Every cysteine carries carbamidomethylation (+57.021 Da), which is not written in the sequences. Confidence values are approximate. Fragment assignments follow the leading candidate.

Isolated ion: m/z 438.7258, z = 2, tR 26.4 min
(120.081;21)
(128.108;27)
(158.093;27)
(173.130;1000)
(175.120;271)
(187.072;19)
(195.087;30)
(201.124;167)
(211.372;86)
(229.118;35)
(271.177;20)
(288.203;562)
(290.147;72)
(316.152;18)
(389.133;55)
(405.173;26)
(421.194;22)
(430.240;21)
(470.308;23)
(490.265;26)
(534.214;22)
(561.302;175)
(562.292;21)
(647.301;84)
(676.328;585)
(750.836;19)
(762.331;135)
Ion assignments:
- 158.093: y1-NH3
- 173.130: a2
- 175.120: y1
- 187.072: internal DA
- 201.124: b2
- 271.177: y2-NH3
- 288.203: y2
- 316.152: b3
- 389.133: internal DASD
- 490.265: y4
- 561.302: y5
- 676.328: y6
Assignment: SIDASDIR
Probability correct: 99%
Next best: n/a
Molecular formula: C35H61N11O15 | Mass error: +2.5 ppm | Share of listed intensity explained: 82% | Bonds covered: 5 of 7 | Source protein: Ribonuclease HII (rnhB, Q57EX6) | Residues: 99-106 | Stretches of unproven order: S1-I2, S5-D6
Probable second peptide in the scan: IDIEDDR, 2+, precursor 438.21. Ions: b2 229.118, y2 290.147, y3 405.173, y4 534.214, y5 647.301, y6 762.331

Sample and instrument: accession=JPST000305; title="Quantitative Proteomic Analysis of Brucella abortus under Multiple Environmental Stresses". The sample under study is from Brucella abortus. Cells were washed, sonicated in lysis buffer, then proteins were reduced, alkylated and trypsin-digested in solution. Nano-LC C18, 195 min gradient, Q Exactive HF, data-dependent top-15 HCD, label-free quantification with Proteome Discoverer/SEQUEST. Digestion enzyme: trypsin.